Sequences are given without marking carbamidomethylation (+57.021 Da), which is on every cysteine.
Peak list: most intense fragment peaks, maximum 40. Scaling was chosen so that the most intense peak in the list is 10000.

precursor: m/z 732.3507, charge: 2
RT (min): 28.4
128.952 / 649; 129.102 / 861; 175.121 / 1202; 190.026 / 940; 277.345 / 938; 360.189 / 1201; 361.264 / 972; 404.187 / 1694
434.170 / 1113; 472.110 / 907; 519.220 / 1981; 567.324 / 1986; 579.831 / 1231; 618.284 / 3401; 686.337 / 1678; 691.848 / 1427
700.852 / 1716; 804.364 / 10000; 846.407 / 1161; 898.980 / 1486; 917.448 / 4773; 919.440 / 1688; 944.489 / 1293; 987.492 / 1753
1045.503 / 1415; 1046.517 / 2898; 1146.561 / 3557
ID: IGM[Oxidation]TQIWVDNDR
Chance of being right: 99%
Alternative assignments: none found
Modifications: oxidation on M3
Formula: C62H98N18O21S
Theoretical neutral mass: 1462.6875 Da
Matched intensity: 56%
Cleavages seen: 8 of 11
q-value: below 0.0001
From protein: Large ribosomal subunit protein uL3 (rplC, A0A0D8FYR0)
Location: 11-22
Observed mass: 1462.687 Da
What each peak is:
y1	175.121
y3	404.187
int(GM[Oxidation]TQ)	434.170
y4	519.220
y5	618.284
y6	804.364
b7	846.407
y7	917.448
y8	1045.503
y9	1146.561

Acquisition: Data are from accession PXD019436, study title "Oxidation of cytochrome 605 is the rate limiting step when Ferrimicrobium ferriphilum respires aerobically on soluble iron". The sample derives from Ferrimicrobium acidiphilum DSM 19497. Digestion protease: trypsin. The spectra come from Orbitrap Fusion, and fragmentation was by HCD.